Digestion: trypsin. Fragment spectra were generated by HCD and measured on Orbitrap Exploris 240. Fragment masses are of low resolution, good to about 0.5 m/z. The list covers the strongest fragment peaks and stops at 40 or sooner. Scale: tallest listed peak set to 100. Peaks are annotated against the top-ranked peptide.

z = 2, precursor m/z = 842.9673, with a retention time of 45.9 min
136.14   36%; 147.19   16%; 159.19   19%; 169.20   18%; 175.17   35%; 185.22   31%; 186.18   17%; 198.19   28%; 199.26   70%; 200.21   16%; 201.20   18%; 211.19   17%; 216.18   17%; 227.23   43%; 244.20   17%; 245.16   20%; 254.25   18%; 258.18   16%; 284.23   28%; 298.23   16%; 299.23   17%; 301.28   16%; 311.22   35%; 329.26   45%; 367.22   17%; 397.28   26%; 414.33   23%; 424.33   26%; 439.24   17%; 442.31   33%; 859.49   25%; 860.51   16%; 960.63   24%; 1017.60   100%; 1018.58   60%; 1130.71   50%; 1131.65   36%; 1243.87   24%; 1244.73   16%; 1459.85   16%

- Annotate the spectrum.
  175.17 y1 +R, 439.24 y3 +YT, 859.49 y7, 960.63 y8 +T, 1017.60 y9 +G, 1130.71 y10 +L, 1243.87 y11 +L, 227.23 b2 +LL, 284.23 b3 +G, 442.31 b5 +SA, 258.18 y2-H2O, 424.33 b5-H2O, 199.26 a2, 414.33 a5, 136.14 imm. Y, 860.51 y7 13C, 1018.58 y9 13C, 1131.65 y10 13C, 1244.73 y11 13C

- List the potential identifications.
  LLGSALLGTGSYIYTR
Chance of being right: 99%

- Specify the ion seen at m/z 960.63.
  mz=960.63; ion=y8; description=the last 8 residues (TGSYIYTR), charge 1+

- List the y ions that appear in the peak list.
  y1, y3, y7, y8, y9, y10 and y11.

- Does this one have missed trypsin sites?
  There are none.

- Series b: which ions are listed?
  b2, b3 and b5.